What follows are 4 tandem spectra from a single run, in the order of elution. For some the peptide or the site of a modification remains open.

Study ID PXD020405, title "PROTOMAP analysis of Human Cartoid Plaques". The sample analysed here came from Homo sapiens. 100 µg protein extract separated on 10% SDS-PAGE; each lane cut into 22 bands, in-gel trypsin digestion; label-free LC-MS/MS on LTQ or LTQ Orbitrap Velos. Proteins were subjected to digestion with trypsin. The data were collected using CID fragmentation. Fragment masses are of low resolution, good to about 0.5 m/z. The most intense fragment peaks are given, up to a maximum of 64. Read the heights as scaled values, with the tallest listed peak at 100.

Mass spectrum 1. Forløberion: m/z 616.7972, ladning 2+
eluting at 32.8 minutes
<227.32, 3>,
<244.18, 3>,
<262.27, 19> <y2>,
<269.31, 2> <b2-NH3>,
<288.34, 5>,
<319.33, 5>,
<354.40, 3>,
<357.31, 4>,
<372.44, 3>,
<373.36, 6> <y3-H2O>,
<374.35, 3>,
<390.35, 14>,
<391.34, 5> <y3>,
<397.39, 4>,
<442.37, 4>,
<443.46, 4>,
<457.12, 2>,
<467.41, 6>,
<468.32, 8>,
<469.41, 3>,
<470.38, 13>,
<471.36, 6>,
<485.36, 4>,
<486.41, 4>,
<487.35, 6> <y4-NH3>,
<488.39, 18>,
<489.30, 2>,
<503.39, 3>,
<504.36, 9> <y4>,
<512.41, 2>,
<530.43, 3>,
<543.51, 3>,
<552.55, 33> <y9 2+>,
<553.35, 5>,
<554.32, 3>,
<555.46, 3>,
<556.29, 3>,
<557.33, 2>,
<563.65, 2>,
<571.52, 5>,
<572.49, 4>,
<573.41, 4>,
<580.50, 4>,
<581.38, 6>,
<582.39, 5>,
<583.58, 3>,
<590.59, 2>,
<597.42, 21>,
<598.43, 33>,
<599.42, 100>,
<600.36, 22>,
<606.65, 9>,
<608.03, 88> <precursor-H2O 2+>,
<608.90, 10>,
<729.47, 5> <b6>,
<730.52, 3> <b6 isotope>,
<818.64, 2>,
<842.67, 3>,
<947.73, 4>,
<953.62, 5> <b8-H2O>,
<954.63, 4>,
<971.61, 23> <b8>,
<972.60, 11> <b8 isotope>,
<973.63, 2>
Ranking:
1) ERENAELESR	almost certain, 99%
Bond coverage: 4 of 9 | Organism: Homo sapiens | Residues the ladder does not order: R2-E6, S9-R10

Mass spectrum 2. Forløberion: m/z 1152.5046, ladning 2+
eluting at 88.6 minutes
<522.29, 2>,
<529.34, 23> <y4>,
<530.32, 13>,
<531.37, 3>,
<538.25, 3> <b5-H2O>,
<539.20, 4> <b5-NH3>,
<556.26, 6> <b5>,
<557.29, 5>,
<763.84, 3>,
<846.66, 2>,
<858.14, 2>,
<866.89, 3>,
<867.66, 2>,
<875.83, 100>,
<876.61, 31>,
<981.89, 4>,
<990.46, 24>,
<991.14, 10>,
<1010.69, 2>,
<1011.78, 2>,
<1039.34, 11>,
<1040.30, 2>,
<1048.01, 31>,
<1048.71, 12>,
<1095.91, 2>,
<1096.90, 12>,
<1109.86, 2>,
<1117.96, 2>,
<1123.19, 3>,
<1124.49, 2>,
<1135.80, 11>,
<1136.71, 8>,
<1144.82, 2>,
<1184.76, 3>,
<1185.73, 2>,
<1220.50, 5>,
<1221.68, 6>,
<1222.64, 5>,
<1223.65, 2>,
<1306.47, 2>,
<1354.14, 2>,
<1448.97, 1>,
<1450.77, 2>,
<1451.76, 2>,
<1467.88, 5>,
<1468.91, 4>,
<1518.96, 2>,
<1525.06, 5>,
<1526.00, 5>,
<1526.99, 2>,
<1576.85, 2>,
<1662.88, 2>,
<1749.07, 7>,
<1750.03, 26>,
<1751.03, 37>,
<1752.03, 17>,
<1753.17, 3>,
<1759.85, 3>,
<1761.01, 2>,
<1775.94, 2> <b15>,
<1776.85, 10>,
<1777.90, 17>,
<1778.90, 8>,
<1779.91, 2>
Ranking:
1) NPDNDPQGPWC[Propionamide]YTTDPEKR	less likely, 35%

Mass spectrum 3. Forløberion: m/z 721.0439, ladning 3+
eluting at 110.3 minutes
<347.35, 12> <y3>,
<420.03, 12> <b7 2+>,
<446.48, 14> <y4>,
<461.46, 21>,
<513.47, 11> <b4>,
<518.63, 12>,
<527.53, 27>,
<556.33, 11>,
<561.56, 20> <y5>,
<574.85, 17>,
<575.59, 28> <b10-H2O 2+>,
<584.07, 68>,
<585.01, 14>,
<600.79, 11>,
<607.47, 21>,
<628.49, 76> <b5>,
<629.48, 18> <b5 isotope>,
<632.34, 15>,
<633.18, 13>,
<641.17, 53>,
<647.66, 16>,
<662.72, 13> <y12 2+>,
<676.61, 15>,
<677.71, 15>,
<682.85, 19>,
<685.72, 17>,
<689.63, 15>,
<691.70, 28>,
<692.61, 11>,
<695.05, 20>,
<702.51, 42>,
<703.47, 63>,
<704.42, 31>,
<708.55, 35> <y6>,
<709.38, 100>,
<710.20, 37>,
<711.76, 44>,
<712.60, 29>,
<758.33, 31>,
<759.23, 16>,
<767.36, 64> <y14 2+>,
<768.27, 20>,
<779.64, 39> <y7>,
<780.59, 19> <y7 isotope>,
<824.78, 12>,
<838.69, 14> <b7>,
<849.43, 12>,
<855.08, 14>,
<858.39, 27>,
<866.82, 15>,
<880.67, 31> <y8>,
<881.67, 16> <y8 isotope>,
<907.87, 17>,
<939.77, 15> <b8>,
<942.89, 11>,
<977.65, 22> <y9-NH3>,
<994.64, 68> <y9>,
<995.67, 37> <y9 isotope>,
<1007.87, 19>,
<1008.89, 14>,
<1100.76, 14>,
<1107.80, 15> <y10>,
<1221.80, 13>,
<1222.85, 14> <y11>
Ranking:
1) LRKDDPLTN[Deamidated]LNTAFDVAEK	about even, 50%
2) LRKDDPLTNLN[Deamidated]TAFDVAEK	about even, 40%
The site of the modification is ambiguous.
Organism: Homo sapiens

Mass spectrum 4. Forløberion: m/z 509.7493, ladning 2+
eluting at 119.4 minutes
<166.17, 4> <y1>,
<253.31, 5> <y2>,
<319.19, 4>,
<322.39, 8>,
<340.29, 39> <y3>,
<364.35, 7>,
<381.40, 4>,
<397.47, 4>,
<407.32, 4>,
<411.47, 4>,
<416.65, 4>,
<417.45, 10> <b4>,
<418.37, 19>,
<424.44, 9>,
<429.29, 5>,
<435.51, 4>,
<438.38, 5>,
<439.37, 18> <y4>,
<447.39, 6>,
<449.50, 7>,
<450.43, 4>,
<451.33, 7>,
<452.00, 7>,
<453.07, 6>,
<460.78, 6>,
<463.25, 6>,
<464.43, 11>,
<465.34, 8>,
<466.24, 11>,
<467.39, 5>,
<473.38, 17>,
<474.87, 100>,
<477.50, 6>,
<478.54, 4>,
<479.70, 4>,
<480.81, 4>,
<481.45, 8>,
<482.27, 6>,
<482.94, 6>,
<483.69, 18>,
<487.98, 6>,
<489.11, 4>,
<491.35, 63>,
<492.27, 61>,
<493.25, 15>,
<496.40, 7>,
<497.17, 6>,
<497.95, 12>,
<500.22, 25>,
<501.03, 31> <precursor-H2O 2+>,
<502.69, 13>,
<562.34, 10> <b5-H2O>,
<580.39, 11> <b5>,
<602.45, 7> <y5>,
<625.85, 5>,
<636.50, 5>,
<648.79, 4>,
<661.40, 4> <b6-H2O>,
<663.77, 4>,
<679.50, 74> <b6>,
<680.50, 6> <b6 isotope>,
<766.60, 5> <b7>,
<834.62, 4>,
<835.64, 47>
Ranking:
1) AIMTYVSSF	almost certain, 99%
Bond coverage: 5 of 8 | Residues the ladder does not order: A1-T4